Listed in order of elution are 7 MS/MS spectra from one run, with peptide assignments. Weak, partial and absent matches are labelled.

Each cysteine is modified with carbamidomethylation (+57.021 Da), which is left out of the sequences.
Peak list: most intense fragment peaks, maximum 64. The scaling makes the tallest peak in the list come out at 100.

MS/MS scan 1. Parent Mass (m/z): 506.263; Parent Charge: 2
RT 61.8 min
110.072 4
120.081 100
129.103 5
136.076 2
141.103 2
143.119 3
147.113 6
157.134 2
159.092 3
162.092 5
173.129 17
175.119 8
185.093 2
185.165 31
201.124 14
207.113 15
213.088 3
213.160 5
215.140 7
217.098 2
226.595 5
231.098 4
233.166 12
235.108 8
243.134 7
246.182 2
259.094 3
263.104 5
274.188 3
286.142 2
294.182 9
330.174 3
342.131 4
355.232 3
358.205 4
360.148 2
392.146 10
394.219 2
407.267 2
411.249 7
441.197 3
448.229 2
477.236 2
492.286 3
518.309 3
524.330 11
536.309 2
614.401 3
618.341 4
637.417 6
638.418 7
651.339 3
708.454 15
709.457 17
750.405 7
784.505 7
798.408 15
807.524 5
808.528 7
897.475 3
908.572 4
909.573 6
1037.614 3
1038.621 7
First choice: unidentified
Neutral mass: 1010.511 Da

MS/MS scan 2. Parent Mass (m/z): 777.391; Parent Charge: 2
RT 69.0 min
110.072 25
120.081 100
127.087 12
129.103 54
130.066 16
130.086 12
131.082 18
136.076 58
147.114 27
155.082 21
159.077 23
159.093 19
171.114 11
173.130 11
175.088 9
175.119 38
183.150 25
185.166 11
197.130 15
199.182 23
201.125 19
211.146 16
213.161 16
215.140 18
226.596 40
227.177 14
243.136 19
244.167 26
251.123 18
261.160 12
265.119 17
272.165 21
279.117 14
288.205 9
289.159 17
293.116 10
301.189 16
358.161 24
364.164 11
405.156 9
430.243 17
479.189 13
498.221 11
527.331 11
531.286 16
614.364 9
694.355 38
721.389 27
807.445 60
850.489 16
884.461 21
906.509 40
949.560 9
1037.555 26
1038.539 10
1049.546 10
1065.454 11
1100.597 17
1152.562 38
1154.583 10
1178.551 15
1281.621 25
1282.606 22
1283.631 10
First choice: SALEDMVLYNLER picked at isotope +1
Confidence: 0.99
Matched intensity: 34%
Neutral mass: 1552.767 Da (M+1 peak)
Assigned peaks:
110.072 25 <unassigned>
120.081 100 <unassigned>
127.087 12 <unassigned>
129.103 54 <unassigned>
130.066 16 <unassigned>
130.086 12 <unassigned>
131.082 18 <a2>
136.076 58 <imm Y>
147.114 27 <unassigned>
155.082 21 <unassigned>
159.077 23 <b2>
159.093 19 <unassigned>
171.114 11 <unassigned>
173.130 11 <unassigned>
175.088 9 <unassigned>
175.119 38 <y1>
183.150 25 <unassigned>
185.166 11 <unassigned>
197.130 15 <unassigned>
199.182 23 <unassigned>
201.125 19 <unassigned>
211.146 16 <unassigned>
213.161 16 <unassigned>
215.140 18 <unassigned>
226.596 40 <unassigned>
227.177 14 <unassigned>
243.136 19 <unassigned>
244.167 26 <a3>
251.123 18 <unassigned>
261.160 12 <unassigned>
265.119 17 <unassigned>
272.165 21 <b3>
279.117 14 <unassigned>
288.205 9 <unassigned>
289.159 17 <unassigned>
293.116 10 <unassigned>
301.189 16 <unassigned>
358.161 24 <LED internal>
364.164 11 <unassigned>
405.156 9 <unassigned>
430.243 17 <unassigned>
479.189 13 <unassigned>
498.221 11 <b5-H2O>
527.331 11 <unassigned>
531.286 16 <y4>
614.364 9 <unassigned>
694.355 38 <y5>
721.389 27 <unassigned>
807.445 60 <y6>
850.489 16 <unassigned>
884.461 21 <unassigned>
906.509 40 <y7>
949.560 9 <unassigned>
1037.555 26 <y8>
1038.539 10 <unassigned>
1049.546 10 <unassigned>
1065.454 11 <unassigned>
1100.597 17 <unassigned>
1152.562 38 <y9>
1154.583 10 <unassigned>
1178.551 15 <unassigned>
1281.621 25 <y10>
1282.606 22 <unassigned>
1283.631 10 <unassigned>

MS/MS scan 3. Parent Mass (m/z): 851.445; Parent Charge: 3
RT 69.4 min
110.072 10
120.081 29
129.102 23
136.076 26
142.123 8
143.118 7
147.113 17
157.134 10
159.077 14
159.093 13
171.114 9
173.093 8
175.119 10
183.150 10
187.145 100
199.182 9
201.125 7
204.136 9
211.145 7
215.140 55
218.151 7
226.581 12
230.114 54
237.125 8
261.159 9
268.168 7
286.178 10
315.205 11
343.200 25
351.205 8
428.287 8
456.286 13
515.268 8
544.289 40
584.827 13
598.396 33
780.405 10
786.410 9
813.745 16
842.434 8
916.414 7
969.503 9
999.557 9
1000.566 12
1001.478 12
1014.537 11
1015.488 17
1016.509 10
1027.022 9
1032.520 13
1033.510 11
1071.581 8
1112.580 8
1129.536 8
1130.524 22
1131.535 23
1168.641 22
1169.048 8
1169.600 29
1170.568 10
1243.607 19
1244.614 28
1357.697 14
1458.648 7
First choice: ITN[+0.9840]GLDFEDKLHPGGPFDPLGLAK
Confidence: 0.75
Neutral mass: 2551.313 Da
Assigned peaks:
110.072 10 <imm H>
120.081 29 <imm F>
129.102 23 <y1-H2O>
136.076 26 <unassigned>
142.123 8 <unassigned>
143.118 7 <unassigned>
147.113 17 <y1>
157.134 10 <unassigned>
159.077 14 <unassigned>
159.093 13 <unassigned>
171.114 9 <unassigned>
173.093 8 <unassigned>
175.119 10 <unassigned>
183.150 10 <unassigned>
187.145 100 <a2>
199.182 9 <unassigned>
201.125 7 <y2-NH3>
204.136 9 <unassigned>
211.145 7 <unassigned>
215.140 55 <b2>
218.151 7 <y2>
226.581 12 <unassigned>
230.114 54 <unassigned>
237.125 8 <unassigned>
261.159 9 <unassigned>
268.168 7 <PLG internal>
286.178 10 <unassigned>
315.205 11 <unassigned>
343.200 25 <unassigned>
351.205 8 <unassigned>
428.287 8 <unassigned>
456.286 13 <unassigned>
515.268 8 <unassigned>
544.289 40 <unassigned>
584.827 13 <y12^2+>
598.396 33 <y6>
780.405 10 <unassigned>
786.410 9 <unassigned>
813.745 16 <y23^3+>
842.434 8 <unassigned>
916.414 7 <unassigned>
969.503 9 <y18^2+>
999.557 9 <unassigned>
1000.566 12 <unassigned>
1001.478 12 <unassigned>
1014.537 11 <unassigned>
1015.488 17 <unassigned>
1016.509 10 <unassigned>
1027.022 9 <y19^2+>
1032.520 13 <unassigned>
1033.510 11 <unassigned>
1071.581 8 <y11>
1112.580 8 <unassigned>
1129.536 8 <unassigned>
1130.524 22 <unassigned>
1131.535 23 <unassigned>
1168.641 22 <y12>
1169.048 8 <unassigned>
1169.600 29 <y22^2+>
1170.568 10 <unassigned>
1243.607 19 <unassigned>
1244.614 28 <unassigned>
1357.697 14 <unassigned>
1458.648 7 <unassigned>

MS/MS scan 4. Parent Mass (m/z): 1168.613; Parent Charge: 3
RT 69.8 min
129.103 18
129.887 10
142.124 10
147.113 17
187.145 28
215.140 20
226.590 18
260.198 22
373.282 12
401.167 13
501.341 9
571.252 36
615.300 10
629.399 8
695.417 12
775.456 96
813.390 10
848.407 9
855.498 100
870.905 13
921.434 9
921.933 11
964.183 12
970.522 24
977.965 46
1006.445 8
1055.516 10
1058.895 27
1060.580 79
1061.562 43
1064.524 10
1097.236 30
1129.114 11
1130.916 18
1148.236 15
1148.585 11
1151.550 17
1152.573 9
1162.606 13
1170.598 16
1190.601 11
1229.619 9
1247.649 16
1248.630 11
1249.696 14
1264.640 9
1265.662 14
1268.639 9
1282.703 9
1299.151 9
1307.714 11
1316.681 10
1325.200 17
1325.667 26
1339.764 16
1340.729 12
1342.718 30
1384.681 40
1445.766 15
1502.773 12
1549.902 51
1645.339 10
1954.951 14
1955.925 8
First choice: ITN[+0.9840]GLDFEDKLHPGGPFDPLGLAKDPEQGALLK
Confidence: 0.85
Matched intensity: 62%
Neutral mass: 3502.817 Da
Assigned peaks:
129.103 18 <y1-H2O>
129.887 10 <unassigned>
142.124 10 <unassigned>
147.113 17 <y1>
187.145 28 <y3^2+>
215.140 20 <b2>
226.590 18 <unassigned>
260.198 22 <y2>
373.282 12 <y3>
401.167 13 <N[+0.9840]GLD internal>
501.341 9 <y5>
571.252 36 <PGGPFD internal>
615.300 10 <b6>
629.399 8 <y6>
695.417 12 <unassigned>
775.456 96 <y15^2+>
813.390 10 <unassigned>
848.407 9 <unassigned>
855.498 100 <y8>
870.905 13 <unassigned>
921.434 9 <unassigned>
921.933 11 <unassigned>
964.183 12 <unassigned>
970.522 24 <y9>
977.965 46 <b18^2+>
1006.445 8 <b9>
1055.516 10 <unassigned>
1058.895 27 <y30^3+>
1060.580 79 <y21^2+>
1061.562 43 <unassigned>
1064.524 10 <unassigned>
1097.236 30 <y31^3+>
1129.114 11 <y22^2+>
1130.916 18 <y32^3+>
1148.236 15 <unassigned>
1148.585 11 <unassigned>
1151.550 17 <unassigned>
1152.573 9 <unassigned>
1162.606 13 <precursor-H2O^3+>
1170.598 16 <unassigned>
1190.601 11 <unassigned>
1229.619 9 <b11-H2O>
1247.649 16 <unassigned>
1248.630 11 <unassigned>
1249.696 14 <y24^2+>
1264.640 9 <unassigned>
1265.662 14 <unassigned>
1268.639 9 <unassigned>
1282.703 9 <unassigned>
1299.151 9 <unassigned>
1307.714 11 <unassigned>
1316.681 10 <unassigned>
1325.200 17 <unassigned>
1325.667 26 <unassigned>
1339.764 16 <y13>
1340.729 12 <unassigned>
1342.718 30 <unassigned>
1384.681 40 <b12>
1445.766 15 <unassigned>
1502.773 12 <y28^2+>
1549.902 51 <y15>
1645.339 10 <y31^2+>
1954.951 14 <unassigned>
1955.925 8 <unassigned>

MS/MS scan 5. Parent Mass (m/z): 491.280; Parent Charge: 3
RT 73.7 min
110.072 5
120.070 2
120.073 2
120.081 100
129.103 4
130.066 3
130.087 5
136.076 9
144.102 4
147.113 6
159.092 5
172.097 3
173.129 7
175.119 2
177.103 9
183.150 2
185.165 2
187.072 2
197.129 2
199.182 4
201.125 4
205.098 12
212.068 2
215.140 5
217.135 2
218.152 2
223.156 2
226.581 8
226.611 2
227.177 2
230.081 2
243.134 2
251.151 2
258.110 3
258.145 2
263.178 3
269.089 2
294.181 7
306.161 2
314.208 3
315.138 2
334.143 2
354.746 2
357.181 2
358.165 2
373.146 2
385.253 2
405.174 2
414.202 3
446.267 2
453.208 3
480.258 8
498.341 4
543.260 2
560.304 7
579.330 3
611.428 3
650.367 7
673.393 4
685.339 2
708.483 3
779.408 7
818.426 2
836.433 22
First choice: ELLEDYPLLRPL picked at isotope +1
Confidence: 0.60
Neutral mass: 1470.818 Da (M+1 peak)
Assigned peaks:
110.072 5 <unassigned>
120.070 2 <unassigned>
120.073 2 <unassigned>
120.081 100 <unassigned>
129.103 4 <unassigned>
130.066 3 <unassigned>
130.087 5 <unassigned>
136.076 9 <imm Y>
144.102 4 <unassigned>
147.113 6 <unassigned>
159.092 5 <unassigned>
172.097 3 <unassigned>
173.129 7 <unassigned>
175.119 2 <unassigned>
177.103 9 <unassigned>
183.150 2 <unassigned>
185.165 2 <unassigned>
187.072 2 <unassigned>
197.129 2 <unassigned>
199.182 4 <unassigned>
201.125 4 <unassigned>
205.098 12 <unassigned>
212.068 2 <unassigned>
215.140 5 <a2>
217.135 2 <unassigned>
218.152 2 <unassigned>
223.156 2 <unassigned>
226.581 8 <unassigned>
226.611 2 <unassigned>
227.177 2 <unassigned>
230.081 2 <unassigned>
243.134 2 <b2>
251.151 2 <unassigned>
258.110 3 <unassigned>
258.145 2 <unassigned>
263.178 3 <unassigned>
269.089 2 <unassigned>
294.181 7 <unassigned>
306.161 2 <unassigned>
314.208 3 <unassigned>
315.138 2 <unassigned>
334.143 2 <unassigned>
354.746 2 <y6^2+>
357.181 2 <unassigned>
358.165 2 <unassigned>
373.146 2 <unassigned>
385.253 2 <y3>
405.174 2 <unassigned>
414.202 3 <unassigned>
446.267 2 <unassigned>
453.208 3 <unassigned>
480.258 8 <unassigned>
498.341 4 <y4>
543.260 2 <unassigned>
560.304 7 <unassigned>
579.330 3 <unassigned>
611.428 3 <y5>
650.367 7 <unassigned>
673.393 4 <unassigned>
685.339 2 <unassigned>
708.483 3 <y6>
779.408 7 <unassigned>
818.426 2 <unassigned>
836.433 22 <unassigned>

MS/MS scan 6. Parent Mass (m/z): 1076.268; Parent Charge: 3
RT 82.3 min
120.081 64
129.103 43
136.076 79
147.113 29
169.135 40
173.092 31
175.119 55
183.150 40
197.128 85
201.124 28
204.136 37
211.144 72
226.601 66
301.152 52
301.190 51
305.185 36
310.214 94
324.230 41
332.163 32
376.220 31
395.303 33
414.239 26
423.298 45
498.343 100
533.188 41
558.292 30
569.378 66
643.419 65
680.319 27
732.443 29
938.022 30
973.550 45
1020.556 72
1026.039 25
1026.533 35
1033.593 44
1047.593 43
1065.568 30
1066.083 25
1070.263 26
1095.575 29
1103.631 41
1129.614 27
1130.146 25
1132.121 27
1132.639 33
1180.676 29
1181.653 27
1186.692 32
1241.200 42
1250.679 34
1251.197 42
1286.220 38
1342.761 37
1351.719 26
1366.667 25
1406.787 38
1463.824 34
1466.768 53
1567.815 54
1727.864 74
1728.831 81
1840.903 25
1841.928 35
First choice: TAQLQLAEIKHARLAMVAFLGFAVQAAATGK picked at isotope +1
Confidence: 0.99
Matched intensity: 31%
Neutral mass: 3225.782 Da (M+1 peak)
Assigned peaks:
120.081 64 <imm F>
129.103 43 <y1-H2O>
136.076 79 <unassigned>
147.113 29 <y1>
169.135 40 <unassigned>
173.092 31 <b2>
175.119 55 <unassigned>
183.150 40 <unassigned>
197.128 85 <unassigned>
201.124 28 <unassigned>
204.136 37 <y2>
211.144 72 <unassigned>
226.601 66 <unassigned>
301.152 52 <b3>
301.190 51 <unassigned>
305.185 36 <y3>
310.214 94 <unassigned>
324.230 41 <unassigned>
332.163 32 <unassigned>
376.220 31 <y4>
395.303 33 <unassigned>
414.239 26 <b4>
423.298 45 <unassigned>
498.343 100 <unassigned>
533.188 41 <unassigned>
558.292 30 <unassigned>
569.378 66 <unassigned>
643.419 65 <unassigned>
680.319 27 <unassigned>
732.443 29 <unassigned>
938.022 30 <b17^2+>
973.550 45 <b18^2+>
1020.556 72 <y11>
1026.039 25 <unassigned>
1026.533 35 <unassigned>
1033.593 44 <unassigned>
1047.593 43 <unassigned>
1065.568 30 <y21^2+>
1066.083 25 <unassigned>
1070.263 26 <precursor-NH3^3+>
1095.575 29 <unassigned>
1103.631 41 <b20^2+>
1129.614 27 <y22^2+>
1130.146 25 <unassigned>
1132.121 27 <b21^2+>
1132.639 33 <unassigned>
1180.676 29 <unassigned>
1181.653 27 <unassigned>
1186.692 32 <unassigned>
1241.200 42 <b23^2+>
1250.679 34 <y24^2+>
1251.197 42 <unassigned>
1286.220 38 <y25^2+>
1342.761 37 <y26^2+>
1351.719 26 <y14>
1366.667 25 <unassigned>
1406.787 38 <y27^2+>
1463.824 34 <unassigned>
1466.768 53 <unassigned>
1567.815 54 <unassigned>
1727.864 74 <unassigned>
1728.831 81 <unassigned>
1840.903 25 <unassigned>
1841.928 35 <unassigned>

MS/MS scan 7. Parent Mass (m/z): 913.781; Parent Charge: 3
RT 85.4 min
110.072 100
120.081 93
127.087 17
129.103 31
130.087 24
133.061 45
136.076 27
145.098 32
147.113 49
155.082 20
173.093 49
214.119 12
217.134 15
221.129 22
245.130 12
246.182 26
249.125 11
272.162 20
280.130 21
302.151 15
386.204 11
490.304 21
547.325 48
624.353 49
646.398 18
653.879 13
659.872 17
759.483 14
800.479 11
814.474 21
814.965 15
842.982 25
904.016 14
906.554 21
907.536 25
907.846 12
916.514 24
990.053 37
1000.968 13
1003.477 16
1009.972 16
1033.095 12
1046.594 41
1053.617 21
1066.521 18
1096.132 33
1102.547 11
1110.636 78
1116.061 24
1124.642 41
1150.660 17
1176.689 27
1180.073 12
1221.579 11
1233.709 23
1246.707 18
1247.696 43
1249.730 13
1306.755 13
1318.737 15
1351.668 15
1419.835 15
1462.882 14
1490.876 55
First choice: GPFENLLQHLSDPW[+31.9898]HNTIVQTFN
Confidence: 0.35
Neutral mass: 2738.321 Da
Assigned peaks:
110.072 100 <imm H>
120.081 93 <imm F>
127.087 17 <a2>
129.103 31 <unassigned>
130.087 24 <unassigned>
133.061 45 <y1>
136.076 27 <unassigned>
145.098 32 <unassigned>
147.113 49 <unassigned>
155.082 20 <b2>
173.093 49 <unassigned>
214.119 12 <unassigned>
217.134 15 <unassigned>
221.129 22 <unassigned>
245.130 12 <unassigned>
246.182 26 <unassigned>
249.125 11 <unassigned>
272.162 20 <unassigned>
280.130 21 <y2>
302.151 15 <b3>
386.204 11 <unassigned>
490.304 21 <unassigned>
547.325 48 <unassigned>
624.353 49 <unassigned>
646.398 18 <unassigned>
653.879 13 <unassigned>
659.872 17 <unassigned>
759.483 14 <unassigned>
800.479 11 <unassigned>
814.474 21 <unassigned>
814.965 15 <unassigned>
842.982 25 <unassigned>
904.016 14 <unassigned>
906.554 21 <unassigned>
907.536 25 <unassigned>
907.846 12 <unassigned>
916.514 24 <unassigned>
990.053 37 <unassigned>
1000.968 13 <b17-H2O^2+>
1003.477 16 <unassigned>
1009.972 16 <b17^2+>
1033.095 12 <unassigned>
1046.594 41 <unassigned>
1053.617 21 <unassigned>
1066.521 18 <b18^2+>
1096.132 33 <unassigned>
1102.547 11 <unassigned>
1110.636 78 <unassigned>
1116.061 24 <unassigned>
1124.642 41 <unassigned>
1150.660 17 <unassigned>
1176.689 27 <unassigned>
1180.073 12 <b20^2+>
1221.579 11 <unassigned>
1233.709 23 <unassigned>
1246.707 18 <unassigned>
1247.696 43 <unassigned>
1249.730 13 <unassigned>
1306.755 13 <unassigned>
1318.737 15 <unassigned>
1351.668 15 <b12>
1419.835 15 <unassigned>
1462.882 14 <unassigned>
1490.876 55 <unassigned>

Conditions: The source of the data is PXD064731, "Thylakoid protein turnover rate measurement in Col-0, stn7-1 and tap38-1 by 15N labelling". organism=Arabidopsis thaliana. Conditions of this sample: strain: Col-0; genotype: wild type; treatment: 15N metabolic labelling. The digestion used trypsin. Fragmentation by HCD; spectra measured on Orbitrap Exploris 240.